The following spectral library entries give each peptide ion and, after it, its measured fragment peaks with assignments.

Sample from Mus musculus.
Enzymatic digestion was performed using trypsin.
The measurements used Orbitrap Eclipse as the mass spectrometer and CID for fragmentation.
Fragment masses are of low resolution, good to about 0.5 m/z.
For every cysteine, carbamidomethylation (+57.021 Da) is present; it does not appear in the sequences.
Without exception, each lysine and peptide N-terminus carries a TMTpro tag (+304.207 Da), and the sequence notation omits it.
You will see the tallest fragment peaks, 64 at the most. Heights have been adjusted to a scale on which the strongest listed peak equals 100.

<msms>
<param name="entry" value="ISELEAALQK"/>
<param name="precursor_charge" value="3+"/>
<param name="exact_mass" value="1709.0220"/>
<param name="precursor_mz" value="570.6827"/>
<Mz>218.07 276.16 277.09 281.32 290.33 346.80 348.16 365.08 367.79 382.27 388.34 418.12 431.95 438.88 450.23 451.33 452.70 461.85 465.38 467.43 470.51 474.37 475.37 500.82 509.14 509.90 522.02 526.03 558.94 561.54 562.53 564.49 579.43 604.42 630.45 645.38 646.25 675.47 692.50 715.53 734.44 747.62 763.54 774.48 775.49 776.49 876.47 921.55 922.55 923.62 947.49 976.57 1018.67 1131.64</Mz>
<I>1 3 1 4 3 5 1 2 3 2 2 3 2 5 2 34 3 15 1 1 1 28 2 2 3 100 1 11 3 13 11 2 18 2 7 2 2 1 5 1 2 1 1 5 9 4 3 1 4 2 4 1 14 2</I>
<ann>"" "" "" "" "y2²⁺" "y3²⁺" "" "" "" "" "" "" "" "b5²⁺" "" "y1" "" "" "" "" "" "b6²⁺" "" "" "" "b7²⁺" "" "" "" "y2-H2O" "" "" "y2" "" "b9²⁺" "" "" "" "y3" "" "" "" "" "" "" "" "b5" "" "" "" "b6" "" "b7" ""</ann>
</msms>
ID confidence: 99%

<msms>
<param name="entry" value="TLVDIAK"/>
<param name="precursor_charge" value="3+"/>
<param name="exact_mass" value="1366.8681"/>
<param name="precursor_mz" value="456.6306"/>
<Mz>201.10 215.16 229.11 261.78 305.18 309.60 317.86 318.34 330.76 358.85 367.31 375.74 388.37 400.82 405.63 408.45 409.00 409.80 412.12 414.77 419.25 422.99 423.88 425.42 428.75 434.48 435.37 436.59 444.66 445.39 447.01 450.29 450.80 451.42 452.59 501.42 519.40 521.21 522.38 523.58 550.37 552.33 553.68 582.20 582.83 608.00 618.50 619.84 635.45 642.39 651.54 665.75 705.47 717.40 732.30 733.55 734.61 818.53 846.47</Mz>
<I>2 1 2 5 2 3 1 7 2 2 13 7 4 2 2 3 1 16 1 2 1 1 100 1 2 4 1 3 2 1 3 3 5 56 2 1 5 1 62 7 3 5 1 2 1 2 9 1 1 2 2 1 4 1 2 69 10 2 3</I>
<ann>"" "" "" "y2²⁺" "" "" "" "y3²⁺" "" "" "" "y4²⁺" "" "" "" "" "" "" "" "" "" "" "b5²⁺" "" "" "" "" "" "" "" "" "" "" "y1" "y1 13C" "" "b2" "" "y2" "y2 13C" "" "" "" "" "" "" "b3" "" "" "" "" "" "" "" "" "b4" "b4 13C" "" "b5"</ann>
</msms>
ID confidence: 95%

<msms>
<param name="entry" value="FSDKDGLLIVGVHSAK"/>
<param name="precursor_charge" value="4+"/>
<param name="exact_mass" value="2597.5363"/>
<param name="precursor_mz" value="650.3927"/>
<Mz>364.98 373.79 451.32 452.36 457.90 495.59 522.35 547.26 601.25 609.37 614.12 615.20 621.38 622.26 629.52 631.40 632.68 634.37 635.51 636.79 638.48 641.20 664.21 686.44 687.25 690.61 693.17 699.29 701.45 707.11 710.82 714.55 716.61 728.62 740.69 742.95 744.27 746.45 749.28 763.86 789.36 790.41 791.03 793.50 797.06 799.54 807.52 807.99 808.62 809.42 813.53 814.76 815.49 848.98 849.74 877.62 902.55 912.88 918.01 927.16 1139.61 1143.48 1144.62 1145.50</Mz>
<I>14 26 54 10 6 10 51 7 55 53 8 25 6 9 9 25 14 9 12 8 11 17 21 29 9 7 51 17 10 9 19 8 23 7 12 91 7 39 6 6 6 8 9 10 25 62 7 12 15 20 95 54 100 37 7 100 16 7 9 61 8 8 6 12</I>
<ann>"" "y4²⁺" "y1" "" "" "" "y2" "" "b5²⁺" "y3" "" "" "" "" "" "" "" "" "" "" "" "" "b13³⁺" "b7²⁺" "" "y11-H2O²⁺" "b14³⁺" "" "" "" "" "" "" "" "" "b8²⁺" "" "y4" "" "" "" "b9-H2O²⁺" "" "" "" "b9²⁺" "" "" "" "" "" "" "" "b10²⁺" "" "b11²⁺" "y6" "" "b12-H2O²⁺" "b12²⁺" "" "" "" ""</ann>
</msms>
ID confidence: 99%